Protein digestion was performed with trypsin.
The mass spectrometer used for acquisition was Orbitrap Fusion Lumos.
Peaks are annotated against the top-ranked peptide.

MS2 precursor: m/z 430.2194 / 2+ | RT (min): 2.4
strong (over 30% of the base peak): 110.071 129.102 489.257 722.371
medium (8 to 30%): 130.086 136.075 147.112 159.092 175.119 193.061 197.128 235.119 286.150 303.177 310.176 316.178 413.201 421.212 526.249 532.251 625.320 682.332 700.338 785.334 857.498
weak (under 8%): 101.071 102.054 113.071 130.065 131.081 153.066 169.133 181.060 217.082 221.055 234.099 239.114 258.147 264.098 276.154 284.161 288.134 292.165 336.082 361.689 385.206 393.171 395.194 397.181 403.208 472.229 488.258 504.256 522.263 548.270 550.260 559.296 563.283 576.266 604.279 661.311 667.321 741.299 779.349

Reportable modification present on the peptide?
No, there is none to report.

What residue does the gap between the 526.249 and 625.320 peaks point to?
The spacing of 99.071 matches valine (V), whose residue mass is 99.068.

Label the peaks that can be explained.
110.071 imm H, 129.102 y(1)-H2O, 722.371 y(6), 130.086 y(1)-NH3, 147.112 y(1), 310.176 y(2), 136.075 imm Y, 526.249 y(4), 235.119 b(2), 532.251 b(5)-H2O, 413.201 internal PVSE, 625.320 y(5), 316.178 b(3)-H2O, 197.128 internal PV, 169.133 internal PV-CO, 361.689 y(6)++, 550.260 b(5), 284.161 internal PVS, 102.054 imm E, 576.266 internal PVSEY, 403.208 b(4)-H2O, 217.082 internal SE, 522.263 a(5), 292.165 y(2)-H2O

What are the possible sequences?
HPVSEYK (99%)

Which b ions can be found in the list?
b2 and b5.

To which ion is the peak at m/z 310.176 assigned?
Identity of m/z 310.176: y(2) - the last 2 residues (YK), charge 1+.

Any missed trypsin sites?
It has none.

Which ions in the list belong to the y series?
y1, y2, y4, y5 and y6.